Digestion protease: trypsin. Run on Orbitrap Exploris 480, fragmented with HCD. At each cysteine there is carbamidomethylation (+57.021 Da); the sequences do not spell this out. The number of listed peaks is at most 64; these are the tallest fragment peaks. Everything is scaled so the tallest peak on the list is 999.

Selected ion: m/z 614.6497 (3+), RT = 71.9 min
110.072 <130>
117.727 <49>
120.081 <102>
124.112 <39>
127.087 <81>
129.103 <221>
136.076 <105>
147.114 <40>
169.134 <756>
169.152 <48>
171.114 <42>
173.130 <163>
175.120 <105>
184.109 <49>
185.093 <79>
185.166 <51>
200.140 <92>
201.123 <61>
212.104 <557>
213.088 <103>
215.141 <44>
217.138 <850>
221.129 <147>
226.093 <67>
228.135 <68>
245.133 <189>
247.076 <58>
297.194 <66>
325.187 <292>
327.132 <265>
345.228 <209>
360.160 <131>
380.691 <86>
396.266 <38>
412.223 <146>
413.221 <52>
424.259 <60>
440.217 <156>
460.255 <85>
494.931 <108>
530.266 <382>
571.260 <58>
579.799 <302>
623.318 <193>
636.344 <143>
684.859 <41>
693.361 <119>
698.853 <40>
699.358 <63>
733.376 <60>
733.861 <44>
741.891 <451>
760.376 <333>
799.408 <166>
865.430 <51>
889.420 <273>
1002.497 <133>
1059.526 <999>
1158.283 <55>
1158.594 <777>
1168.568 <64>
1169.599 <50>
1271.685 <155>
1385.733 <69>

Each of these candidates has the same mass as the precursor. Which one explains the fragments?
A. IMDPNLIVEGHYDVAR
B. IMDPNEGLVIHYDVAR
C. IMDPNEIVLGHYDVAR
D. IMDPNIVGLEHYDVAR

Option D. The matched b and y ions number 17 for A, 15 for B, 15 for C and 21 for D.

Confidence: very high
Annotated peaks: 110.07: H immonium; 136.08: Y immonium; 171.11: int. GL; 175.12: y1; 184.11: int. PN-CO; 185.09: int. DP-CO; 200.14: int. NI-CO; 212.10: int. PN; 213.09: int. DP; 217.14: a2; 228.14: int. NI; 245.13: b2; 247.08: int. MD; 325.19: int. PNI; 327.13: int. DPN; 345.23: y3; 360.16: b3; 380.69: y6++; 424.26: int. PNIV; 440.22: int. DPNI; 460.26: y4; 494.93: y13+++; 530.27: y9++; 571.26: b5; 579.80: y10++; 623.32: y5; 636.34: y11++; 693.36: y12++; 733.38: y13-NH3++; 741.89: y13++; 760.38: y6; 799.41: y14++; 889.42: y7; 1002.50: y8; 1059.53: y9; 1158.59: y10; 1271.69: y11; 1385.73: y12